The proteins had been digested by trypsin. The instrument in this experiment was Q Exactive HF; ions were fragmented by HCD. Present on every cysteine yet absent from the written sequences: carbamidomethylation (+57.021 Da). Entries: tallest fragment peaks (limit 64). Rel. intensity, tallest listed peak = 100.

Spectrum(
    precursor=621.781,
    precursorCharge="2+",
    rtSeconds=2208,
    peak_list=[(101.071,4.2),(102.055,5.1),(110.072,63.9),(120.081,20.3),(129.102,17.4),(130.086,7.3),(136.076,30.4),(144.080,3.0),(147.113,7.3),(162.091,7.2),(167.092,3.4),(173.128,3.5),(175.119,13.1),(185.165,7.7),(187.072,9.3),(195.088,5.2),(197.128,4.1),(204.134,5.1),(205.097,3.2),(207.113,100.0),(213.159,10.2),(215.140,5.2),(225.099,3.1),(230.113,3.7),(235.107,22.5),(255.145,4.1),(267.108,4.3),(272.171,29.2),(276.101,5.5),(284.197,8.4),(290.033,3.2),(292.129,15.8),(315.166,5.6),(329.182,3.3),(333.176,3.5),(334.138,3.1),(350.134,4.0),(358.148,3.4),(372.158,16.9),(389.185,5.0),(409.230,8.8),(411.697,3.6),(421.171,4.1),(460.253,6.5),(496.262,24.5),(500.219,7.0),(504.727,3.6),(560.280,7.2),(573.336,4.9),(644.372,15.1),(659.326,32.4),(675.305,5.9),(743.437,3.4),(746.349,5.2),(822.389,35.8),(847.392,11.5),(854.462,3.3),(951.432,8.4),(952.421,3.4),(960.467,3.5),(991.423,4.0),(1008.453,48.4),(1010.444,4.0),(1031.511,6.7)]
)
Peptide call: SFGEYYSHPR, probability 0.99
Modified residues: none; Chemical formula: C57H75N15O17; Share of listed intensity explained: 67%; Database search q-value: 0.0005; Neutral mass: 1241.547 Da; Stretches of unproven order: S1-F2
Peak assignments: 207.113 a2; 110.072 immonium H; 1008.453 y8; 822.389 y6; 659.326 y5; 136.076 immonium Y; 272.171 y2; 496.262 y4; 235.107 b2; 120.081 immonium F; 292.129 b3; 175.119 y1; 187.072 internal GE; 409.230 y3; 951.432 y7; 102.055 immonium E; 255.145 y2-NH3; 421.171 b4; 991.423 y8-NH3; 350.134 internal GEY; 504.727 y8++; 411.697 y6++; 205.097 internal FG; 225.099 internal SH; 334.138 internal FGE